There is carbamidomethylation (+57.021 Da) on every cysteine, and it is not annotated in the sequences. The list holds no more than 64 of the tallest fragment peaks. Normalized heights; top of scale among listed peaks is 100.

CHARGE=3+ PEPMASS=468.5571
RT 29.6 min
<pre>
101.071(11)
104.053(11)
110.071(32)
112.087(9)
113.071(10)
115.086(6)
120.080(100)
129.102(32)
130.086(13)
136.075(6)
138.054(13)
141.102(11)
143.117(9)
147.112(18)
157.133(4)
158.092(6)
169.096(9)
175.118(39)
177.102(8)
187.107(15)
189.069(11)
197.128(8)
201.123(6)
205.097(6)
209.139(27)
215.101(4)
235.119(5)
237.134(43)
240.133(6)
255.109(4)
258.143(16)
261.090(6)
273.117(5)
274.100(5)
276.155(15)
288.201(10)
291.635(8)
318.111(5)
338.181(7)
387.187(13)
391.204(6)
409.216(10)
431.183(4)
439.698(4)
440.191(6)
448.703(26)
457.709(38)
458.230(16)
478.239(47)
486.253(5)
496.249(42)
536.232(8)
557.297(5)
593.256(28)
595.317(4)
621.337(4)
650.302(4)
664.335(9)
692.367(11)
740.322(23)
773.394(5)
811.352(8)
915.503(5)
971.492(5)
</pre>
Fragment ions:
147.112 y1 +K
276.155 y2 +E
536.232 y4 +ME
593.256 y5 +G
740.322 y6 +F
811.352 y7 +A
237.134 b2 +HV
338.181 b3 +T
409.216 b4 +A
496.249 b5 +S
664.335 b7 +PA
129.102 y1-H2O
130.086 y1-NH3
258.143 y2-H2O
387.187 y3-H2O
391.204 b4-H2O
478.239 b5-H2O
209.139 a2
141.102 int. PA-CO
169.096 int. PA
177.102 int. FG-CO
189.069 int. GM
201.123 int. VT
205.097 int. FG
261.090 int. ME
318.111 int. GME
104.053 imm(M)
110.071 imm(H)
120.080 imm(F)
Peptide matches:
- HVTASPAFGMEEK: 99%
Modifications: none
Chemical formula: C61H94N16O20S
Monoisotopic mass: 1402.6551 Da
Error: -4.0 ppm
Matched intensity: 64%
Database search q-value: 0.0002
Protein's organism: Nitrospira moscoviensis
Residues the ladder does not order: H1-V2, M10-E11

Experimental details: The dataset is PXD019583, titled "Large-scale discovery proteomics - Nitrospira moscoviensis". Species of origin: Nitrospira moscoviensis. The sample: run type: fraction series; strain: M-1; genome: NZ_CP011801.1; material: cells; medium: NOB mineral salts medium with nitrite; setting: membrane bioreactor, steady state; extract: soluble protein fraction, high pH reversed-phase fractionated; fraction: high pH fraction 3. Digestion protease: trypsin. The instrument in this experiment was Q Exactive.